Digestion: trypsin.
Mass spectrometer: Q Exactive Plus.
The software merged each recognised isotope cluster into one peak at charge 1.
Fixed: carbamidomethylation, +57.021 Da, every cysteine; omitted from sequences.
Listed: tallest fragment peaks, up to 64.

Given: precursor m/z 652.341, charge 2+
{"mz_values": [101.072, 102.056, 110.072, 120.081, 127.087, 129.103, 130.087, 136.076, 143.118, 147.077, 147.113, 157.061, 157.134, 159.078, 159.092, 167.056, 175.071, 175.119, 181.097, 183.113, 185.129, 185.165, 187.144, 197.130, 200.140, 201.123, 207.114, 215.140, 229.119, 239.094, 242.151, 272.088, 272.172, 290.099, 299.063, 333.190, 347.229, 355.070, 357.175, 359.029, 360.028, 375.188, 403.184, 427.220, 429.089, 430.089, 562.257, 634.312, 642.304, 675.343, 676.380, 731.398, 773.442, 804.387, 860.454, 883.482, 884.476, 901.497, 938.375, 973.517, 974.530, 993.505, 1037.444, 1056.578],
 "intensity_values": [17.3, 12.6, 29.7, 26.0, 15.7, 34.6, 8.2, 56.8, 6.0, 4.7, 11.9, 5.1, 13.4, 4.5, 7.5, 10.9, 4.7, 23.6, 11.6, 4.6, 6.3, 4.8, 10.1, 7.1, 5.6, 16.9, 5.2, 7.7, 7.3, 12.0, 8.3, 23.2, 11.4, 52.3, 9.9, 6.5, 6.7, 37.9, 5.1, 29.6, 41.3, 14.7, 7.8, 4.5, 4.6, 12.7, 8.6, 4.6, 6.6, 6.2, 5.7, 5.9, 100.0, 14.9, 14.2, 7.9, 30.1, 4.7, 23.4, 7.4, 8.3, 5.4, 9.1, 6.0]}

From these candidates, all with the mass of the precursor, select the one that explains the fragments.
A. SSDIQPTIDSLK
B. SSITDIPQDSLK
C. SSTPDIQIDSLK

A, i.e. SSDIQPTIDSLK. The counts of b and y ions that match are 8 for A, 3 for B and 3 for C.

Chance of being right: 0.99
Ions assigned:
immonium Q: 101.07
y1-H2O: 129.10
y1-NH3: 130.09
a2: 147.08
y1: 147.11
b2-H2O: 157.06
b2: 175.07
b3-H2O: 272.09
b3: 290.10
y3: 347.23
internal DIQ: 357.18
a4: 375.19
b4: 403.18
internal PTID: 427.22
y6: 676.38
y7: 773.44
y8-H2O: 883.48
y8-NH3: 884.48
y8: 901.50